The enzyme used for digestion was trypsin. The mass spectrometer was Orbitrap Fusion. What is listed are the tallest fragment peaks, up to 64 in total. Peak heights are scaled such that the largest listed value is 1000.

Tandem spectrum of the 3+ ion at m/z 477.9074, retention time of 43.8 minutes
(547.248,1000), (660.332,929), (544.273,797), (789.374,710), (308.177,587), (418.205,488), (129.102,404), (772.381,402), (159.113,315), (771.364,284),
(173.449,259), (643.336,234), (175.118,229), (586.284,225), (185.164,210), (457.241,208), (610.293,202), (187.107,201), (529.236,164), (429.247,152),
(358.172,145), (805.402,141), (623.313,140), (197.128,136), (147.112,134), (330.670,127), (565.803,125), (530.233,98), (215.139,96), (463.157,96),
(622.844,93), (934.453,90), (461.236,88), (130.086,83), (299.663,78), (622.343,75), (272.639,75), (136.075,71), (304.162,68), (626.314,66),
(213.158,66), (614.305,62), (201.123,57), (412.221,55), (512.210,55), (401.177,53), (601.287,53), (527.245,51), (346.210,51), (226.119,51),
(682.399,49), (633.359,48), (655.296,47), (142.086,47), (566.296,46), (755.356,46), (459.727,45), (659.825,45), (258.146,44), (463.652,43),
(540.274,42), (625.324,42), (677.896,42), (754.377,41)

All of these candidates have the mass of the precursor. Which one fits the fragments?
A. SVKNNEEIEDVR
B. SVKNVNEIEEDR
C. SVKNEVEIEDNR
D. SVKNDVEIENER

SVKNDVEIENER, listed as D. Matching b and y ions: 4 for A, 4 for B, 4 for C and 14 for D.

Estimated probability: 0.99
Assigned peaks: y1 at 175.118, y2 at 304.162, y3 at 418.205, y4 at 547.248, y5 at 660.332, y5 2+ at 330.670, y6 at 789.374, y10 2+ at 623.313, b2 at 187.107, b4 at 429.247, b5 at 544.273, b5 2+ at 272.639, b6 at 643.336, b7 at 772.381, y3-NH3 at 401.177, y4-H2O at 529.236, y6-H2O at 771.364, y10-H2O 2+ at 614.305, b4-NH3 at 412.221, b5-NH3 at 527.245, b6-NH3 at 626.314, b7-H2O at 754.377, b7-NH3 at 755.356, a2 at 159.113, internal-KND at 358.172, internal-VKND at 457.241